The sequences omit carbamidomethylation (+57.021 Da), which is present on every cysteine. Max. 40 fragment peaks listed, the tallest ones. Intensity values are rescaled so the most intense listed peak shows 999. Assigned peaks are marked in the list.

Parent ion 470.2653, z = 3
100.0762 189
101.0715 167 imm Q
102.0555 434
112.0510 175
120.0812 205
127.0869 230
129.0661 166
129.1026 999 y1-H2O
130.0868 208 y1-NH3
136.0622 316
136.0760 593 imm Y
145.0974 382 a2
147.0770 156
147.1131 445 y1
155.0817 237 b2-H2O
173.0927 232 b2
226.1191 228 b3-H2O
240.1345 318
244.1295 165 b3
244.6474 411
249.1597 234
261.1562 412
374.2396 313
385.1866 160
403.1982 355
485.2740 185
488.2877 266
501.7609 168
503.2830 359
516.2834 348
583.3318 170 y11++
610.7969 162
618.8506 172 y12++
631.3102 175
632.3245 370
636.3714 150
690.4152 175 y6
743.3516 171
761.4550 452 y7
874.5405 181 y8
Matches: {"ATAGAYIASQTVKK": "strong, 90%"}
Chemical formula: C62H105N17O20
Precursor error: +1.3 ppm
Explained intensity: 43%
Cleavages seen: 6 of 13
From protein: Proteasome subunit beta type-5 (Psmb5, O55234)
Protein positions: 79-92
Taxon: Mus musculus
Order not shown by the fragments: A1-T2, G4-Y6, S9-K13

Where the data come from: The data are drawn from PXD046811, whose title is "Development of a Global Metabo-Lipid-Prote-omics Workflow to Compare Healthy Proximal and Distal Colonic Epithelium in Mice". The biological material was derived from Mus musculus. Sample details: genotype: wild type; health: healthy. Proteolysis: trypsin. Fragmentation: HCD; instrument: Q Exactive HF-X.